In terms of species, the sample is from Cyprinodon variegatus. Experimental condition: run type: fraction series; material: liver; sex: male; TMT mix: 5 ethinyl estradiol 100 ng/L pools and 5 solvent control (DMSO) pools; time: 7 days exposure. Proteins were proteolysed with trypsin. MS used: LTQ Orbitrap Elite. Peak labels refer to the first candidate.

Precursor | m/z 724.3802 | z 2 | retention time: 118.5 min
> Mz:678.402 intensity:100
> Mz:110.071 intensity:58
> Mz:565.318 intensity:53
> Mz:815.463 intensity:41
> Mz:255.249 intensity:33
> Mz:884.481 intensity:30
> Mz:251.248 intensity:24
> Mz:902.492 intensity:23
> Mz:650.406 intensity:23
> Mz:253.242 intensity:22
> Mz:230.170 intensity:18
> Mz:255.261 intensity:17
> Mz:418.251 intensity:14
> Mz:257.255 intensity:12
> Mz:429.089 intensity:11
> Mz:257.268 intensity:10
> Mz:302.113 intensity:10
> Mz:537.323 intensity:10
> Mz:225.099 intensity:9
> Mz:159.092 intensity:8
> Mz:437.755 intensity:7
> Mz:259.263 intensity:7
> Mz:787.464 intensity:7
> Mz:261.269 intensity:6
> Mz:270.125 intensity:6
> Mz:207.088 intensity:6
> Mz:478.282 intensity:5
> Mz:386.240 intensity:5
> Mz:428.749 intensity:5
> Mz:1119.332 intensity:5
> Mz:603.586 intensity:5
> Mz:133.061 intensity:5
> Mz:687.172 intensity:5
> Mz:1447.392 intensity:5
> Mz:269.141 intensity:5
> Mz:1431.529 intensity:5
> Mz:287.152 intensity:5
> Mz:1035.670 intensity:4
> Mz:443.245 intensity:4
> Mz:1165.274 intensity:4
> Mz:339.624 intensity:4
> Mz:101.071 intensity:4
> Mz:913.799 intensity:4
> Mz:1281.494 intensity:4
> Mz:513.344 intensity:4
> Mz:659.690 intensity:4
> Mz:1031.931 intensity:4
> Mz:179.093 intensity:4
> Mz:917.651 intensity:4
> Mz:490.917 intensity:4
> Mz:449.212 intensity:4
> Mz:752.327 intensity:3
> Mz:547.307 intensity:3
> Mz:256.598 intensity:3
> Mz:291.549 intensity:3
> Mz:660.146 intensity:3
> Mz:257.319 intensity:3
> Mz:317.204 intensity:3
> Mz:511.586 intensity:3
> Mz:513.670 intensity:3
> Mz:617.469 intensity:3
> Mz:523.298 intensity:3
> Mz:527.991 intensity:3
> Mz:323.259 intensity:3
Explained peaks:
* 133.061 = y1 +N
* 317.204 = b1 +[TMT6plex]-S
* 418.251 = b2 +T
* 565.318 = b3 +F
* 678.402 = b4 +L
* 815.463 = b5 +H
* 902.492 = b6 +S
* 302.113 = y2-NH3
* 547.307 = b3-H2O
* 884.481 = b6-H2O
* 537.323 = a3
* 650.406 = a4
* 787.464 = a5
* 207.088 = internal-HS-H2O
* 225.099 = internal-HS
* 101.071 = Q immonium
* 110.071 = H immonium
* 159.092 = W immonium
* 230.170 = whole tag
Peptide: [TMT6plex]-STFLHSVQWN (confident, 99%)
Modifications: a TMT 6/10/11-plex tag on the N-terminus | Calculated monoisotopic mass: 1446.7459 Da | Precursor error: -0.0 ppm | Intensity explained: 59% | Cleavages seen: 7 of 9 | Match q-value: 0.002 | From protein: Alpha glucosidase 2 (A0A3Q2D1K1) | Protein positions: 302-311 | Organism: Cyprinodon variegatus | Precursor neutral mass: 1446.746 Da | Specificity: one end was not made by the enzyme